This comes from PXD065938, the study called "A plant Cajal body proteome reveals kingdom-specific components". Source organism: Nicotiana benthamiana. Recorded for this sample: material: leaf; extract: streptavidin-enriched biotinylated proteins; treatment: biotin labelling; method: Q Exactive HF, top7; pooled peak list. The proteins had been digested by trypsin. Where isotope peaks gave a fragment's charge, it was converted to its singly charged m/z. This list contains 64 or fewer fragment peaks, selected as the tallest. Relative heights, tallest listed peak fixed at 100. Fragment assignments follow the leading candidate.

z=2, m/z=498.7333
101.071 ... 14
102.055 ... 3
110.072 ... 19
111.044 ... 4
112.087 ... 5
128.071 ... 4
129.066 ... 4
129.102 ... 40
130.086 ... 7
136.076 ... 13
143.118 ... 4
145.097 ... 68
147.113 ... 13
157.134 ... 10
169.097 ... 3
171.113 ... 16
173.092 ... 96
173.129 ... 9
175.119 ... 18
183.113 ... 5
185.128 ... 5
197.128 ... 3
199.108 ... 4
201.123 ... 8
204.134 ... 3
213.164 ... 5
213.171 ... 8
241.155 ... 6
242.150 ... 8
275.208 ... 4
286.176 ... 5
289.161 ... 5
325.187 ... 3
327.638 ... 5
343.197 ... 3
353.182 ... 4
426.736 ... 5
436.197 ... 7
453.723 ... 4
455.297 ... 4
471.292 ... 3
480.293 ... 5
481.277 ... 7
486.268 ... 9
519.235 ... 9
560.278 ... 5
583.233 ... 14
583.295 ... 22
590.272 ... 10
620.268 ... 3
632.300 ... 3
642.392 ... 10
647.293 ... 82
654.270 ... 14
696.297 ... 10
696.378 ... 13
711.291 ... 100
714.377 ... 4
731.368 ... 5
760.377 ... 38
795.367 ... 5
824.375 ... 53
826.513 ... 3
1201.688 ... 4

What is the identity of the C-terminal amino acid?
R, that is, arginine.

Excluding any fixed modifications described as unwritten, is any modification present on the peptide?
Yes. On the peptide: oxidation on M6 and oxidation on M7.

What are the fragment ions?
  175.119 y1 +R
  289.161 y2 +N
  436.197 y3 +M[Oxidation]
  583.233 y4 +M[Oxidation]
  654.270 y5 +A
  327.638 y5(2+)
  711.291 y6 +G
  824.375 y7 +L
  173.092 b2 +TA
  286.176 b3 +L
  343.197 b4 +G
  519.235 y4-64
  590.272 y5-64
  647.293 y6-64
  760.377 y7-64
  325.187 b4-18
  145.097 a2
  101.071 internal-GA-28
  129.066 internal-GA
  143.118 internal-LG-28
  157.134 internal-AL-28
  171.113 internal-LG
  185.128 internal-AL
  242.150 internal-ALG
  112.087 R-17 immonium

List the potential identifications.
TALGAM[Oxidation]M[Oxidation]NR
Certainty: 99%
Close rivals: n/a

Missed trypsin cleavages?
There are none.

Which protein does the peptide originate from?
Switch-associated protein 70 (LOC104237680, A0A1U7XDN1, Nicotiana sylvestris), residues 185 to 193 (shared; other genes: 1).

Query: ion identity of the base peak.
Peak at m/z 711.291, assigned y6: the last 6 residues (GAMMNR), charge 1+.

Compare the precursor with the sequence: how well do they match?
Expected m/z 498.7337; deviation -0.8 ppm.